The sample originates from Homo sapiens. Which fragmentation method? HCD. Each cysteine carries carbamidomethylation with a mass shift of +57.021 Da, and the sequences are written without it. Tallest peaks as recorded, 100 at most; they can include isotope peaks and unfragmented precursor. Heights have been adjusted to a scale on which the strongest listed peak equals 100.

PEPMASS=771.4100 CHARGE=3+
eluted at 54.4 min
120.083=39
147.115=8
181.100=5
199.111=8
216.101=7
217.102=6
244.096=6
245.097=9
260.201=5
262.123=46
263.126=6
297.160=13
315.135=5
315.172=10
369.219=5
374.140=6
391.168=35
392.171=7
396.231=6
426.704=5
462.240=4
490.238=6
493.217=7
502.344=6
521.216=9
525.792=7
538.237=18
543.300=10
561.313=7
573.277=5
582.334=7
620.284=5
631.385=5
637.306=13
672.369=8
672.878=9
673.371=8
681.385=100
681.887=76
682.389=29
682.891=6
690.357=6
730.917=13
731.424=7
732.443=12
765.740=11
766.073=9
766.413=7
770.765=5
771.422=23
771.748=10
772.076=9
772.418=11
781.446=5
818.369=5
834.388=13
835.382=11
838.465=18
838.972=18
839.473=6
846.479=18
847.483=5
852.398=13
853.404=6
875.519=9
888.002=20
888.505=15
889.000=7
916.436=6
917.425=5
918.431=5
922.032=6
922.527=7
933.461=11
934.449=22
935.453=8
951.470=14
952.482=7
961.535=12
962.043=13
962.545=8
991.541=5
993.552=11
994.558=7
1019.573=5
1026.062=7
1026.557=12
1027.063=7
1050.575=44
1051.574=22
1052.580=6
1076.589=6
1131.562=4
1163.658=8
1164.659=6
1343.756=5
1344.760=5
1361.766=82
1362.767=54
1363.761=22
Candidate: FNEFVNTVPTIGFN[Deamidated]TEKIKL, near certain
Modifications: deamidation on N14
Chemical formula: C108H166N24O32
Theoretical neutral mass: 2311.2100 Da
Mass error: -0.8 ppm
From protein: ADP-ribosylation factor-like protein 4C (ARL4C, P56559)
Measured neutral mass: 2311.208 Da
Ion assignments: y2 260.20 | y7 846.48 | y8 993.55 | y9 1050.58 | y9(2+) 525.79 | y10 1163.66 | y10(2+) 582.33 | y12 1361.77 | y12(2+) 681.39 | y13(2+) 730.92 | y14(2+) 781.45 | y15(2+) 838.47 | y16(2+) 888.00 | y17(2+) 961.54 | y18(2+) 1026.06 | b2 262.12 | b3 391.17 | b4 538.24 | b5 637.31 | b7 852.40 | b8 951.47 | y12-H2O 1343.76 | y12-NH3 1344.76 | y12-H2O(2+) 672.37 | y12-NH3(2+) 672.88 | b2-NH3 245.10 | b3-NH3 374.14 | b7-H2O 834.39 | b8-H2O 933.46 | b10-H2O 1131.56 | p-NH3(3+) 765.74 | imm F 120.08 | b2 13C 263.13 | b3 13C 392.17 | y12(2+) 13C 681.89 | y12(2+) 13C2 682.39 | y12(2+) 13C3 682.89 | y13(2+) 13C 731.42 | p-NH3(3+) 13C 766.07 | p-NH3(3+) 13C2 766.41 | y15(2+) 13C 838.97 | y15(2+) 13C2 839.47 | y7 13C 847.48 | b7 13C 853.40 | y16(2+) 13C 888.51 | y16(2+) 13C2 889.00 | b8 13C 952.48 | y17(2+) 13C 962.04 | y17(2+) 13C2 962.55 | y8 13C 994.56 | y18(2+) 13C 1026.56 | y18(2+) 13C2 1027.06 | y9 13C 1051.57 | y9 13C2 1052.58 | y10 13C 1164.66 | y12 13C 1362.77 | y12 13C2 1363.76